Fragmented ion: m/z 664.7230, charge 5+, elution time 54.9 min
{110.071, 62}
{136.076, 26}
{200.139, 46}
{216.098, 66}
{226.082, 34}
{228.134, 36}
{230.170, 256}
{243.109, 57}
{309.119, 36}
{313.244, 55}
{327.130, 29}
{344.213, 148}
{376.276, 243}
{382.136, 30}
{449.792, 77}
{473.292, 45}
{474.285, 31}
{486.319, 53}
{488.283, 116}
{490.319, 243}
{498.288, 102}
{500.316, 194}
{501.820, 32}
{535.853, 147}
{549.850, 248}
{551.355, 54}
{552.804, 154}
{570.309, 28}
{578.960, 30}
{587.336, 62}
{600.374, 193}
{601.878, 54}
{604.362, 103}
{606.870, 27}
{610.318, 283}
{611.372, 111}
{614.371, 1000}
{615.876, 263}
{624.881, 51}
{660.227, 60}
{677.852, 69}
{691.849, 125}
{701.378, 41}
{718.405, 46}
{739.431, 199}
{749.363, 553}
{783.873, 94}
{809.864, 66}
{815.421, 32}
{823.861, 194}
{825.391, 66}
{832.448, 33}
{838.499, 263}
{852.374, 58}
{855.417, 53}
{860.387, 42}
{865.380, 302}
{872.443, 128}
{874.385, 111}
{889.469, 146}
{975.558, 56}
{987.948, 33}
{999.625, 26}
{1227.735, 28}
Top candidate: (+229.16)-NPGIQVHEDYDC(+45.99)TLNQTNIGNNNNK(+229.16) [0.99]
Molecular formula: C132[13C]8H221N39[15N]2O48S2 | Intensity explained: 58% | Protein match: Protein mono-ADP-ribosyltransferase PARP3 (Parp3, Q3ULW8) | Position in protein: 55-79 | Species: Mus musculus | Order taken from the database: P2-G3, L14-N15, Q16-I19
Identified fragments: imm(H) at 110.071, imm(Y) at 136.076, internal QV-CO at 200.139, internal TN at 216.098, internal QV at 228.134, cleaved tag at 230.170, internal NQ at 243.109, b1 at 344.213, y1 at 376.276, internal HED at 382.136, y2-NH3 at 473.292, b7++ at 488.283, y2 at 490.319, b3 at 498.288, b8++ at 552.804, y3-NH3 at 587.336, y3 at 604.362, b9++ at 610.318, b4 at 611.372, b10++ at 691.849, y4-NH3 at 701.378, y4 at 718.405, b5 at 739.431, b11++ at 749.363, y5-NH3 at 815.421, b12++ at 823.861, y5 at 832.448, b6 at 838.499, b13-H2O++ at 865.380, y6-NH3 at 872.443, b13++ at 874.385, y6 at 889.469, b7 at 975.558, b15++ at 987.948

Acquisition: Source species: Mus musculus. Conditions of this sample: strain: C57BL/6J; material: quadriceps muscle; extract: TiO2 phosphopeptide enrichment (acetyl-lysine flow-through); sex: male; mixed groups: young, aged, aged + Corylin, pooled reference. Cleaved with trypsin. Source instrument: Orbitrap Fusion Lumos.